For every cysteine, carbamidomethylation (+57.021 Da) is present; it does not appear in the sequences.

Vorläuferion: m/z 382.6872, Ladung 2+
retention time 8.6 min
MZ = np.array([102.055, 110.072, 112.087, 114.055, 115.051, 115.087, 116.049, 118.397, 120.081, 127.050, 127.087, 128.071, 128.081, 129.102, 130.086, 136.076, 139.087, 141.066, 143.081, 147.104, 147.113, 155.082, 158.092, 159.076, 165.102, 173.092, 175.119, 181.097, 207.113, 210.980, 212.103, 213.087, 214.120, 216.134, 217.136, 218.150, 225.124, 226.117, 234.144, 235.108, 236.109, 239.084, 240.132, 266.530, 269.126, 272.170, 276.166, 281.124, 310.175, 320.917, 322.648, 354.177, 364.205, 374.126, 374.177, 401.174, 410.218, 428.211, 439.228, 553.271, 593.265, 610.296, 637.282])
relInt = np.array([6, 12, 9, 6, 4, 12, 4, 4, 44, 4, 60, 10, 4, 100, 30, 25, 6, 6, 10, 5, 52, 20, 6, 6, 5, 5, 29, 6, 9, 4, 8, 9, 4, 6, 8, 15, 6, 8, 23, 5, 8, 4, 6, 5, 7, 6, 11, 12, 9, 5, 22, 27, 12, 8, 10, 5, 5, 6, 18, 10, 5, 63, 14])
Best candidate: GPGNYTR (99%)
Modifications: none
Formula: C32H49N11O11
Precursor mass error: -1.9 ppm
Explained intensity: 35%
Backbone bonds with an ion: 6 of 6
Taxon: Marchantia polymorpha
Observed mass: 763.360 Da
Residues whose order the peaks leave open: none
Fragment assignments: 175.119 y1 | 276.166 y2 | 439.228 y3 | 553.271 y4 | 610.296 y5 | 354.177 y6²⁺ | 155.082 b2 | 212.103 b3 | 158.092 y1-NH3 | 593.265 y5-NH3 | 127.087 a2 | 374.177 p-NH3²⁺ | 269.126 int. PGN | 112.087 R-NH3 immonium | 136.076 Y immonium

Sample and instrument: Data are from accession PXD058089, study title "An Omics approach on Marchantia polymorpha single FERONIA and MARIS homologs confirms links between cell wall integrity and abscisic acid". Sampled organism(s): Marchantia polymorpha. Sample details: run type: fraction series; material: thallus with rhizoids; pooled conditions: Tak-1, Tak-2, Mpfer-1, Mpmri-1; extract: strong cation exchange fractionation; fraction: SCX fraction 8. Protein cleavage by trypsin. MS2 spectra: HCD, acquired on Q Exactive Plus.